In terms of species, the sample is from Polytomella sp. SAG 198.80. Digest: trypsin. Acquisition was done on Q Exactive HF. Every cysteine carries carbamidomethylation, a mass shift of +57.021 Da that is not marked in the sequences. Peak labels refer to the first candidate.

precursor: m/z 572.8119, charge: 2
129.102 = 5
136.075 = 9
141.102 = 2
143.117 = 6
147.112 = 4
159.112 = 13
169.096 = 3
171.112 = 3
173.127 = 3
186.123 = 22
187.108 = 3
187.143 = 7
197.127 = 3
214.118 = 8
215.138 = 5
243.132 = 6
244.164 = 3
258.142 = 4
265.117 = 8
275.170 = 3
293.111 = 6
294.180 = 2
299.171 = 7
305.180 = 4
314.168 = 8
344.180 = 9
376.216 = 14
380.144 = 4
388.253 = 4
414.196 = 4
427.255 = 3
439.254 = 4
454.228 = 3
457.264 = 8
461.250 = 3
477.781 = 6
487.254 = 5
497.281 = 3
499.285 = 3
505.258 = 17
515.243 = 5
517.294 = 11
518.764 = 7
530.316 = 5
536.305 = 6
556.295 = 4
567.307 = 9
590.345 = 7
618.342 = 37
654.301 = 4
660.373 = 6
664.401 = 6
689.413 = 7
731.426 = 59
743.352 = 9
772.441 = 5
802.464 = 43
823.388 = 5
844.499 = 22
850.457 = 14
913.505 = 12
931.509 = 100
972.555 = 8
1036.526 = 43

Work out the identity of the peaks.
y1 +K: 147.112
y3 +SA: 305.180
y4 +A: 376.216
y5 +E: 505.258
y6 +L: 618.342
y7 +I: 731.426
y8 +A: 802.464
y9 +E: 931.509
b2 +NV: 214.118
b4 +EA: 414.196
y1-H2O: 129.102
a2: 186.123
int(LE-CO): 215.138
int(LE): 243.132
int(EAI): 314.168
int(EAIL): 427.255

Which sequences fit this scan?
NVEAILEASAK 99%